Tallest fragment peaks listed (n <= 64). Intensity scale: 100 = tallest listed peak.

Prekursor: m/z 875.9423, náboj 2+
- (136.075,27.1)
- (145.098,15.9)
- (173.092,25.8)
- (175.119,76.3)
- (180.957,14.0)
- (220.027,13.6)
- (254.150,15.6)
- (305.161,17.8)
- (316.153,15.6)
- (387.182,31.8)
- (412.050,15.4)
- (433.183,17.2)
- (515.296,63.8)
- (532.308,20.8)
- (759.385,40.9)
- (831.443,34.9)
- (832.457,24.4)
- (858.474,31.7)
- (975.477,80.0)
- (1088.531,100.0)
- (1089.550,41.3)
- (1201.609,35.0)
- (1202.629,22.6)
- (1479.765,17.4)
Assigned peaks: [(175.12, "y1"), (759.39, "y6"), (975.48, "y8"), (1088.53, "y9"), (1201.61, "y10"), (173.09, "b2"), (387.18, "b4"), (254.15, "b3-H2O"), (145.10, "a2"), (136.08, "Imm-Y")]
Sequences that fit:
- ATVDYIISEGLYNHR (confidence 0.99)
Modifications: none
Elemental formula: C78H119N21O25
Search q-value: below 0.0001
Source protein: Oligopeptide transport ATP-binding protein AmiF (amiF, P18766)
Position in protein: 104-118
Measured neutral mass: 1749.870 Da

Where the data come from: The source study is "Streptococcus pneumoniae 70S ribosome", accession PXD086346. The sample analysed here came from Streptococcus pneumoniae TIGR4. Conditions of this sample: strain: TIGR4; material: purified 70S ribosome; genotype: wild type; extract: in-gel trypsin digest, three gel slices. Protein digestion was performed with trypsin. Measured on Q Exactive HF.